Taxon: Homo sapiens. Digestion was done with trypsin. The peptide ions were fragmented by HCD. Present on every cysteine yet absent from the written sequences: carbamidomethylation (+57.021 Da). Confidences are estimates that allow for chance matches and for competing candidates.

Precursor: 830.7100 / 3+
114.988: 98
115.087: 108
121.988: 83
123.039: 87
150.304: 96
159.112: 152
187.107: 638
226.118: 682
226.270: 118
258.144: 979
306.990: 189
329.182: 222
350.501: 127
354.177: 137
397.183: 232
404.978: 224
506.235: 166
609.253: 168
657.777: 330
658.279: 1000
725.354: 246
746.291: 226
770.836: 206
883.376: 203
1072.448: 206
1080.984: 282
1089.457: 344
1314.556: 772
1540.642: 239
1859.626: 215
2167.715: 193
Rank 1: SVAAPGNQPQPQ(deam)PQQQSPEDDDR (good, 85%); alternatively none of these (speculative, 15%)
Elemental formula: C101H156N32O42
Theoretical neutral mass: 2489.1055 Da
Mass error: +1.1 ppm
Bond coverage: 9 of 22
Source protein: Basic leucine zipper transcriptional factor ATF-like 3 (BATF3, Q9NR55)
Taxon: Homo sapiens
Peaks accounted for:
159.112: a2
187.107: b2
226.118: int. QP
258.144: b3
329.182: b4
354.177: int. QPQ
397.183: int. PGNQ
609.253: y10++
657.777: y11++
725.354: b8
746.291: y6
770.836: y13++
883.376: y15++
1072.448: y19-H2O++
1089.457: y9
1314.556: y11
1540.642: y13